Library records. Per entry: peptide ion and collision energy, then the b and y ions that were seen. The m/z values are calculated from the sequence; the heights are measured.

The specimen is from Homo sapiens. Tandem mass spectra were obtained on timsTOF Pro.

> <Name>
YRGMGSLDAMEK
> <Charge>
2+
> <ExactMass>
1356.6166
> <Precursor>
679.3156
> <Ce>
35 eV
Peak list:
{508.23, 42} (b(4))
{593.26, 24} (y(5))
{652.29, 100} (b(6))
{765.37, 65} (b(7))
{793.38, 44} (y(7))
{850.40, 49} (y(8))
{951.44, 26} (b(9))
//

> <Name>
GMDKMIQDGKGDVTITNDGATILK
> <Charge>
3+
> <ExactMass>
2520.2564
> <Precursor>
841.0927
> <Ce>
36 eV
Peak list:
{432.19, 94} (b(4))
{638.79, 9} (b(12)++)
{688.32, 100} (b(13)++)
{795.39, 85} (b(15)++)
{801.94, 88} (y(16)++)
{831.46, 57} (y(8))
{919.40, 86} (b(8))
{932.50, 55} (y(9))
{980.02, 98} (y(19)++)
{1045.54, 57} (y(20)++)
{1045.59, 48} (y(10))
{1075.00, 76} (b(21)++)
{1131.54, 53} (b(22)++)
{1146.64, 55} (y(11))
{1167.10, 75} (y(22)++)
//

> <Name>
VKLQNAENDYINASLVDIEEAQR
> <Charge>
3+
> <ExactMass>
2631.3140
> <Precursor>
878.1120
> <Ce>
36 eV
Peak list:
{469.31, 70} (b(4))
{588.29, 82} (b(10)++)
{701.85, 90} (b(12)++)
{745.38, 68} (y(6))
{780.89, 47} (b(14)++)
{837.43, 50} (b(15)++)
{860.41, 100} (y(7))
{897.48, 82} (b(8))
{959.48, 61} (y(8))
{1025.49, 38} (y(18)++)
{1072.56, 49} (y(9))
{1159.60, 89} (y(10))
{1175.57, 41} (b(10))
{1230.63, 60} (y(11))
//

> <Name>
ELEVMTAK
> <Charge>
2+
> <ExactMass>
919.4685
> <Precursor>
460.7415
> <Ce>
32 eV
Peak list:
{218.15, 97} (y(2))
{319.20, 92} (y(3))
{450.24, 100} (y(4))
{549.31, 68} (y(5))
{678.35, 62} (y(6))
{791.43, 42} (y(7))
//